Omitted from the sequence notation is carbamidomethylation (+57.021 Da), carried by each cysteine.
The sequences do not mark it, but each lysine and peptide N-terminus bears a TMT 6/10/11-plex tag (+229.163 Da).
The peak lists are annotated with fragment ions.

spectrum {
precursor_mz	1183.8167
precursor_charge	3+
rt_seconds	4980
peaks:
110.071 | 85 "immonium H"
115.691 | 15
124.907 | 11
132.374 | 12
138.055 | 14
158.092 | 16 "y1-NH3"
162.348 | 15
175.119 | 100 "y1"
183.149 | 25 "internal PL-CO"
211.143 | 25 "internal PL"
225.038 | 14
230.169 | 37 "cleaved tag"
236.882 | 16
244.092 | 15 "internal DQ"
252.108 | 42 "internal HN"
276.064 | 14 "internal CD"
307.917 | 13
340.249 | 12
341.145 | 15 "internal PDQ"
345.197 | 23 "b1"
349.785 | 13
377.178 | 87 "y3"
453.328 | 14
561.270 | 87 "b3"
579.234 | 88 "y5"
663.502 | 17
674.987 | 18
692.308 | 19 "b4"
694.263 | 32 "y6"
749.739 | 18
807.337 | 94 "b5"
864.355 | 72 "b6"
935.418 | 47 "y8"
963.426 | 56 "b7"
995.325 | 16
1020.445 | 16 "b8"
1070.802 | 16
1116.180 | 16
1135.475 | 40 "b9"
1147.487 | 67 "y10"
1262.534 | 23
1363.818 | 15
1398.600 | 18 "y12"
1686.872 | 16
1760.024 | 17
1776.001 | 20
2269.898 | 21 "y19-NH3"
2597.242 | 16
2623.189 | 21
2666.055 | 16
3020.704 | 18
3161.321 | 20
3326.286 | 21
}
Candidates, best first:
#1 DTDMDGVGDQCDNCPLEHNPDQLDSDSDR [0.98]
Chemical formula: C135[13C]4H214N41[15N]O61S3 | Precursor mass error: +2.3 ppm | Matched intensity: 72% | Bonds covered: 15 of 28 | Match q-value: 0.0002 | Species: Homo sapiens | Observed mass: 3548.428 Da | Order taken from the database: T2-D3, Q10-E17, H18-N19, P20-D21, Q22-L23, S25-D26, S27-D28

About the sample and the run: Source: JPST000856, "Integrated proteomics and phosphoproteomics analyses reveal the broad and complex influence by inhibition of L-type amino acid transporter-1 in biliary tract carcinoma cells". Sampled organism(s): Homo sapiens. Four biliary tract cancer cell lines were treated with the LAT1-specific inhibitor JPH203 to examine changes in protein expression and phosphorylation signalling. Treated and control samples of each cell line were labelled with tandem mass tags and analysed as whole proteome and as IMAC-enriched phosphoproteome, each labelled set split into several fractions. The proteins underwent trypsin digestion. Mass spectrometer: Q Exactive.